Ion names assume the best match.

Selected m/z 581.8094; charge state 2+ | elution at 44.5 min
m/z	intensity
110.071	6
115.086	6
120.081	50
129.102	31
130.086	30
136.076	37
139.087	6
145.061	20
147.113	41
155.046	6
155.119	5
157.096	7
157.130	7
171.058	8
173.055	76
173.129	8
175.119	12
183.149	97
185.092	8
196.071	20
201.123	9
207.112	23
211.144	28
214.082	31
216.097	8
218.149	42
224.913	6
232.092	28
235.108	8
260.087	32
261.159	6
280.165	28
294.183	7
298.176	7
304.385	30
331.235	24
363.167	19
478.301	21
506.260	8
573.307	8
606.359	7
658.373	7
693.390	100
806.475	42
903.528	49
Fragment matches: [(147.11, "y1"), (218.15, "y2"), (331.24, "y3"), (478.30, "y4"), (606.36, "y5"), (693.39, "y6"), (806.48, "y7"), (903.53, "y8"), (173.06, "b2"), (260.09, "b3"), (129.10, "y1-H2O"), (130.09, "y1-NH3"), (201.12, "y2-NH3"), (155.05, "b2-H2O"), (145.06, "a2"), (232.09, "a3"), (157.10, "int SP-CO"), (183.15, "int PL-CO"), (185.09, "int SP"), (211.14, "int PL"), (216.10, "int SQ"), (261.16, "int FL"), (280.17, "int SPL-H2O"), (298.18, "int SPL"), (363.17, "int SQF"), (120.08, "imm(F)")]
Top candidate: DGSPLSQFLAK
Estimated confidence: 99%
Alternative assignments: none found
Modifications: none; Calculated monoisotopic mass: 1161.6030 Da; Error: +1.1 ppm; Share of listed intensity explained: 77%; Bonds covered: 9 of 10; Source protein: Ubiquitin carboxyl-terminal hydrolase (PCOR1329_LOCUS54252, A0ABN9V417)

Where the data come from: The sample is from Prorocentrum donghaiense. Protein cleavage by trypsin. Spectra were acquired by HCD fragmentation; the instrument was Q Exactive HF.